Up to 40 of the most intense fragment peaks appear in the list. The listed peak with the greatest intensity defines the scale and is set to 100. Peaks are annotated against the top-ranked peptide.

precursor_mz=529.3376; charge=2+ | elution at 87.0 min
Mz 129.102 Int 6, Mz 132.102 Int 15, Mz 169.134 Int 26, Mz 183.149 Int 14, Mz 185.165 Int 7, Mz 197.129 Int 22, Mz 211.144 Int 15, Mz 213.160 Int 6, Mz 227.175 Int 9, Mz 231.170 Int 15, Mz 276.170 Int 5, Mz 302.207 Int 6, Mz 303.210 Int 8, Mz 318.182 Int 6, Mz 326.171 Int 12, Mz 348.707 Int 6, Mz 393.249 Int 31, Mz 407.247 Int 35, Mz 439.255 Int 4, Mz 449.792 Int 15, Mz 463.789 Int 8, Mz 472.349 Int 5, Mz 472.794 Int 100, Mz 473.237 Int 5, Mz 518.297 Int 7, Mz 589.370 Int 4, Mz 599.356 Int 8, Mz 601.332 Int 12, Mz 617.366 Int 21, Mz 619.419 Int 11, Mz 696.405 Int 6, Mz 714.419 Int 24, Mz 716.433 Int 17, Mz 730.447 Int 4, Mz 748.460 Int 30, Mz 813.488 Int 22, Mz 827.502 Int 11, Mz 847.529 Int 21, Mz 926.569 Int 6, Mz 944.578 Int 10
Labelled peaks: 132.10 = y1, 169.13 = internal PV-CO, 183.15 = a2, 197.13 = internal PV, 211.14 = b2, 213.16 = y2-H2O, 231.17 = y2, 276.17 = internal FK, 326.17 = internal PVE, 348.71 = b6-H2O++, 439.26 = b4, 463.79 = b8++, 472.35 = y4, 472.79 = y8++, 473.24 = internal PVEF, 518.30 = internal EFKL, 601.33 = internal PVEFK, 619.42 = y5, 696.41 = b6-H2O, 714.42 = b6, 730.45 = y6-H2O, 748.46 = y6, 827.50 = b7, 847.53 = y7, 926.57 = b8, 944.58 = y8
Candidates, best first:
1. IPVEFKLVI, probability 0.99
Modified residues: none; Formula: C53H88N10O12; Theoretical neutral mass: 1056.6583 Da; Precursor mass error: +2.2 ppm; Matched intensity: 67%; Taxon: Homo sapiens

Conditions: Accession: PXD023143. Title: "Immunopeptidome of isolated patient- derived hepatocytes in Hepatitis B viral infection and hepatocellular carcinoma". The sample analysed here came from Homo sapiens. The sample: extract: HLA-I bound peptides (immunoprecipitation). Sample preparation did not include digestion with a protease. The spectra come from Orbitrap Fusion Lumos, and fragmentation was by HCD.